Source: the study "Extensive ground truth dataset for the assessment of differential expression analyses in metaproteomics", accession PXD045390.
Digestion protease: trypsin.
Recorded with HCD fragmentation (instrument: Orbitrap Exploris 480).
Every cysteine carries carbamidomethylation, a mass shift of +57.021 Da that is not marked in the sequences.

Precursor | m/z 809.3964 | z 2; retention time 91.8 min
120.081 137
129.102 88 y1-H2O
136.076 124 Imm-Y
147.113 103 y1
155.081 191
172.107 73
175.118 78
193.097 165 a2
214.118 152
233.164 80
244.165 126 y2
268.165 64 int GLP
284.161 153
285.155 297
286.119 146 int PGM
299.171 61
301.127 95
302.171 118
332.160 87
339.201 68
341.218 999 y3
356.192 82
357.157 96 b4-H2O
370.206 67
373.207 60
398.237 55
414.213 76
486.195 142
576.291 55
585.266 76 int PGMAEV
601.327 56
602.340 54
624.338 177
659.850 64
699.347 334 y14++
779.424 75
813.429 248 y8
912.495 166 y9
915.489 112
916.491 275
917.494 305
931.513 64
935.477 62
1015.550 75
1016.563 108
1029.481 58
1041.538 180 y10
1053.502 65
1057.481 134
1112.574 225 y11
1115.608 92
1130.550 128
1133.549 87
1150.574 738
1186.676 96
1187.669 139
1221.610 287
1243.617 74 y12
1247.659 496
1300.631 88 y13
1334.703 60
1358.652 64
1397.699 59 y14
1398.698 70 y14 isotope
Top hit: GYPGMAEVGNMGLPPK (0.99)
Molecular formula: C71H112N18O21S2; Monoisotopic mass: 1616.7691 Da; Mass error: +5.7 ppm; Backbone bonds with an ion: 10 of 15; Precursor neutral mass: 1616.778 Da; Residues whose order the peaks leave open: G1-Y2, G9-L13
Likely co-fragmented peptide: VNAIAPGYIETDLSR [z=2] - 175.12 (y1), 214.12 (b2), 285.16 (b3), 398.24 (b4), 1150.57 (y10), 1221.61 (y11)